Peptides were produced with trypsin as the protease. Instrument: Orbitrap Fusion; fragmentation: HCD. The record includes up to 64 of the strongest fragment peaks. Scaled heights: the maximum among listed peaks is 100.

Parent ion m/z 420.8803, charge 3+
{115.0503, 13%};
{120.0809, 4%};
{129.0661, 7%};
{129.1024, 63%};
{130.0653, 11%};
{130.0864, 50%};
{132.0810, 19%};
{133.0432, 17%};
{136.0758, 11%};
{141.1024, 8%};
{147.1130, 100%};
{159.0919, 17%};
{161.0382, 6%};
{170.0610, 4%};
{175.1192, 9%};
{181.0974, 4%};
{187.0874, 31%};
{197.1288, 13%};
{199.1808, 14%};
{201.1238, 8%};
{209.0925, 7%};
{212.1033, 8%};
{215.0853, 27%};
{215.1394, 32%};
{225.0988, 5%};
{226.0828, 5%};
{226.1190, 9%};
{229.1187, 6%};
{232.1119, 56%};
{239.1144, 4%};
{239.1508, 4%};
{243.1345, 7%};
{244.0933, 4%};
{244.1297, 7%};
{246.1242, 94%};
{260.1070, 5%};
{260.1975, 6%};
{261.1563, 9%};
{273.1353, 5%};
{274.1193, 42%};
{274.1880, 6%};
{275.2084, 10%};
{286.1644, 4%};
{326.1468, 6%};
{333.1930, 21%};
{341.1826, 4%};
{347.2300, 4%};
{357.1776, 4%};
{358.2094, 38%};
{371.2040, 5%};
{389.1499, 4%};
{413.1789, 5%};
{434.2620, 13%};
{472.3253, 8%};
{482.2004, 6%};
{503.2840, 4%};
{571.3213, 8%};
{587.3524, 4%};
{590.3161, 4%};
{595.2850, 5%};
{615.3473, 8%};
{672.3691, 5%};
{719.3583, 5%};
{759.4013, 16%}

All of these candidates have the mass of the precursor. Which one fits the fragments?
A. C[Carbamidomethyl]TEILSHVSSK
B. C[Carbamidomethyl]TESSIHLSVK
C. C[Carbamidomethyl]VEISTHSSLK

C fits best. Looking at matched b and y ions, we get 1 for A, 1 for B and 10 for C.

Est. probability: 99%
Peak assignments: y(1) at 147.1130, y(1)-H2O at 129.1024, a(2) at 232.1119, y(1)-NH3 at 130.0864, a(1) at 133.0432, y(7) at 759.4013, y(4) at 434.2620, y(5) at 571.3213, y(2) at 260.1975, int(STH) at 326.1468, b(2) at 260.1070, y(6) at 672.3691, int(STHS) at 413.1789, y(3) at 347.2300, b(3) at 389.1499, y(5)++ at 286.1644